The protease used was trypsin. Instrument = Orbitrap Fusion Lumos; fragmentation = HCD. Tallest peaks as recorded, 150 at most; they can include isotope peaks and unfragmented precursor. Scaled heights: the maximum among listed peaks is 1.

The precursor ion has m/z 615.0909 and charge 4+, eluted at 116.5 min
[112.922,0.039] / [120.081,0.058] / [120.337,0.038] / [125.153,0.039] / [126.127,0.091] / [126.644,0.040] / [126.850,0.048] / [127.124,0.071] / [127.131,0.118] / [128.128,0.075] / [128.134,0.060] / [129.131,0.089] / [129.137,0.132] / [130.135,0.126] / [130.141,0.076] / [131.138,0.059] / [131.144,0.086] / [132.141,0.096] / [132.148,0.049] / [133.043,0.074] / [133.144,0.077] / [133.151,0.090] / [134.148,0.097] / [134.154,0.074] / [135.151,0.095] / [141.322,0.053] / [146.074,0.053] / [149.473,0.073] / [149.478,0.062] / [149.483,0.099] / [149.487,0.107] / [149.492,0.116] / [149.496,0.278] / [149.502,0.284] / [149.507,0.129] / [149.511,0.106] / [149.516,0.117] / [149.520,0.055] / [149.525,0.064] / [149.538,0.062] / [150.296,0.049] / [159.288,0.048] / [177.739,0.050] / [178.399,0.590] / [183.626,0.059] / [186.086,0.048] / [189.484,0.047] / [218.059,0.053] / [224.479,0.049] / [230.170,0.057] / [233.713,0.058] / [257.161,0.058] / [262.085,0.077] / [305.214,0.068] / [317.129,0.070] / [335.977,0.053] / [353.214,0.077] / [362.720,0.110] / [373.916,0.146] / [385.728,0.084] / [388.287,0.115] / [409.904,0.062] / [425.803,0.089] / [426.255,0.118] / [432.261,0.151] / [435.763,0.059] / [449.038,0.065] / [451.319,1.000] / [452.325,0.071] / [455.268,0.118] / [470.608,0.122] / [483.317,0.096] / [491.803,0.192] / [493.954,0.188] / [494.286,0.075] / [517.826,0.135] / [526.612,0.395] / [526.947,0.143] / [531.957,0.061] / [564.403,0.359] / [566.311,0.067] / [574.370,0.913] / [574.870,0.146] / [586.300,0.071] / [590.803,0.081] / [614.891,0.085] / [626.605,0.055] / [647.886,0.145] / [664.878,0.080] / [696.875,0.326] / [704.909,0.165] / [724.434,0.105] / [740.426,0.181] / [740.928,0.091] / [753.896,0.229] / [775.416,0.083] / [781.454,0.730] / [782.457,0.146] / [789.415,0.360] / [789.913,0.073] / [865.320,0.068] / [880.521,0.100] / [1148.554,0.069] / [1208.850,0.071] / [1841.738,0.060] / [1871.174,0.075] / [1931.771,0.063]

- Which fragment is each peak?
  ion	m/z
y1 +K[TMTpro]	451.32
y2 +L	564.40
y3 +C[Carbamidomethyl]	724.43
y3++	362.72
y4 +G	781.45
y5 +V	880.52
b2++ +[TMTpro]-K[TMTpro]I	425.80
b3++ +D	483.32
b6++ +S[Phospho]LM[Oxidation]	696.88
b7++ +N	753.90
b8++ +A	789.42
b4-H3PO4++	517.83
b5-H3PO4++	574.37
b6-H3PO4++	647.89
b7-H3PO4++	704.91
b8-H3PO4++	740.43
internal NA	186.09
internal GC[Carbamidomethyl]	218.06
internal M[Oxidation]N	262.09
internal VGC[Carbamidomethyl]	317.13
immonium C(cam)	133.04
tag ion	305.21
reporter	126.13
reporter	127.12
reporter	127.13
reporter	128.13
reporter	128.13
reporter	129.13
reporter	129.14
reporter	130.14
reporter	130.14
reporter	131.14
reporter	131.14
reporter	132.14
reporter	132.15
reporter	133.14
reporter	133.15
reporter	134.15
reporter	134.15
reporter	135.15
y1 M+1	452.33
b5-H3PO4++ M+1	574.87
b8-H3PO4++ M+1	740.93
y4 M+1	782.46
b8++ M+1	789.91

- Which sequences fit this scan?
  - [TMTpro]-K[TMTpro]IDS[Phospho]LM[Oxidation]NAVGC[Carbamidomethyl]LK[TMTpro] (confident, 99%)

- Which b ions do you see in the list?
  b2, b3, b6, b7 and b8.

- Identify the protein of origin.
  Outer dense fiber protein 2 (ODF2, Q5BJF6), residues 126 to 138.

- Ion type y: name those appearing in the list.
  y1, y2, y3, y4 and y5.